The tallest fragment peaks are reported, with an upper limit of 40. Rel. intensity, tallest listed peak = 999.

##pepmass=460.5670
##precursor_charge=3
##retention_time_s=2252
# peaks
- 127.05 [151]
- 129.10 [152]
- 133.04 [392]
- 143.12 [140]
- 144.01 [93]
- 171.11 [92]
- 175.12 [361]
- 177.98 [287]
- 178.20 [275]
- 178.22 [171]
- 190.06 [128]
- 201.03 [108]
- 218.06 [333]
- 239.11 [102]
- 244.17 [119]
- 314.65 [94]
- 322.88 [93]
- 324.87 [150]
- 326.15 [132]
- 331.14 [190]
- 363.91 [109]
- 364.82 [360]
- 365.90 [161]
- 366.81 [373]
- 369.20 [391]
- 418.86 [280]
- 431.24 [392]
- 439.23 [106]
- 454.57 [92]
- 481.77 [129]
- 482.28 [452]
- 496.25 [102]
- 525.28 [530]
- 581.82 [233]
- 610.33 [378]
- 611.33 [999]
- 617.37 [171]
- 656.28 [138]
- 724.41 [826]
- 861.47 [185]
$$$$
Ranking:
1. C[Carbamidomethyl]GLSTHIEIGHR	confident, 99%
PTMs: carbamidomethylation on C1 | Molecular formula: C57H94N20O18S | Matched intensity: 67% | Bonds covered: 10 of 11 | Protein match: Phosphatidylinositol-glycan-specific phospholipase D (GPLD1, F7H5Q6) | Neutral mass: 1378.679 Da | Cleavage: one end was not made by the enzyme | Order not fixed by the main ion series: G10-H11
Fragment matches: 175.12: y1 | 369.20: y3 | 482.28: y4 | 611.33: y5 | 724.41: y6 | 861.47: y7 | 431.24: y7²⁺ | 481.77: y8²⁺ | 525.28: y9²⁺ | 581.82: y10²⁺ | 610.33: y11²⁺ | 218.06: b2 | 331.14: b3 | 656.28: b6 | 133.04: a1 | 190.06: a2 | 454.57: prec-H2O³⁺ | 143.12: internal GL-CO | 171.11: internal GL | 239.11: internal TH | 326.15: internal STH | 439.23: internal LSTH

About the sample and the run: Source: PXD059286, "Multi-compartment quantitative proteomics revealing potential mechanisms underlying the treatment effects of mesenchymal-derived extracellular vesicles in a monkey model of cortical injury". organism=Macaca mulatta. Experimental condition: material: depleted plasma; health: cortical injury of primary motor cortex; time: 14 days after injury (before second infusion). The digest was prepared with trypsin. The peptide ions were fragmented by HCD; the mass spectrometer was Orbitrap Fusion Lumos.